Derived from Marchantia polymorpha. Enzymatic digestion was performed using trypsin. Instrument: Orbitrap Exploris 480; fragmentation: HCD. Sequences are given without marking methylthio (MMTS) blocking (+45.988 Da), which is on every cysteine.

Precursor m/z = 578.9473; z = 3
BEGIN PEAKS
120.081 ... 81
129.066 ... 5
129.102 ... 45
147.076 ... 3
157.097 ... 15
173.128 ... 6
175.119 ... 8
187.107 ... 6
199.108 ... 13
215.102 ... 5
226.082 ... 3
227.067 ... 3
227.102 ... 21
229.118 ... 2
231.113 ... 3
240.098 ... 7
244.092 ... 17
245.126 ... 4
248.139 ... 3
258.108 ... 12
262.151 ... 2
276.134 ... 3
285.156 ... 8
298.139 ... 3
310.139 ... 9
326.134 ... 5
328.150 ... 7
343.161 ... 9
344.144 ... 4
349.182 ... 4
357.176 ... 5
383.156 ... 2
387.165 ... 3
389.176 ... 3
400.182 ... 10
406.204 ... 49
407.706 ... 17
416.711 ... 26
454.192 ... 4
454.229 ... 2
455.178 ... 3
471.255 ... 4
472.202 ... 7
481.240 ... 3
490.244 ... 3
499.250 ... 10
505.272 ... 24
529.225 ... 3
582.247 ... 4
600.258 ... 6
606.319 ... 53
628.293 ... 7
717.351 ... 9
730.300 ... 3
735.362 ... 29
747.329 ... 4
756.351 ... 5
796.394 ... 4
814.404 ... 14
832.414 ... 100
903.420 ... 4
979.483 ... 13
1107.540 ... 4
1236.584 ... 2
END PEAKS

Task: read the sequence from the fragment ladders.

Precursor neutral mass is 1733.820 Da (m/z 578.9473, charge state 3+).

y-ion ladder, read starting at the C-terminus, from H2O plus a proton (19.018):
y1 175.119: +156.101 = R
y2 262.151: +87.032 = S
y3 349.182: +87.031 = S
y4 406.204: +57.022 = G
y5 505.272: +99.068 = V
y6 606.319: +101.047 = T
y7 735.362: +129.043 = E
y8 832.414: +97.052 = P
y9 979.483: +147.069 = F
y10 1107.540: +128.057 = Q
y11 1236.584: +129.044 = E
Between the last y ion and the whole peptide (MH+): 498.24 = a gap of unknown composition

From a start of one proton (1.007), the b ions read from the N-terminal end:
b ion 157.097: +156.090 = maybe R, or G + V; order not shown
b ion 285.156: +128.059 = Q
b ion 400.182: +115.026 = D
b ion 499.250: +99.068 = V
b ion 628.293: +129.043 = E
b ion 756.351: +128.058 = Q
b ion 903.420: +147.069 = F

These steps get as far as (156.090 Da)QDVEQFPETVGSSR, leaving the gaps open.

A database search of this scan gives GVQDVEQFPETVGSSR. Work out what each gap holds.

The gap of 156.090 is GV, calculated 156.090.
Peptide mass: 1733.822 Da (calculated).

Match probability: 99%
Peaks accounted for:
mz,ion
832.414,y8
120.081,imm(F)
606.319,y6
406.204,y4
129.102,a2
735.362,y7
416.711,y8++
505.272,y5
227.102,internal PE
244.092,internal QD
407.706,y8-H2O++
157.097,b2
814.404,y8-H2O
979.483,y9
199.108,internal PE-CO
258.108,internal EQ
499.250,b5
400.182,b4
717.351,y7-H2O
343.161,internal VQD
310.139,internal PET-H2O
285.156,b3
175.119,y1
240.098,internal EQ-H2O
472.202,internal QDVE
328.150,internal PET
628.293,b6
187.107,internal DV-CO
326.134,internal DVE-H2O
756.351,b7
215.102,internal DV
357.176,internal VEQ
349.182,y3
471.255,a5
344.144,internal DVE
1107.540,y10
245.126,y2-NH3
903.420,b8
490.244,y9++
248.139,internal QF-CO
389.176,y4-NH3
276.134,internal QF
481.240,b5-H2O
262.151,y2
1236.584,y11
383.156,b4-NH3
229.118,internal VE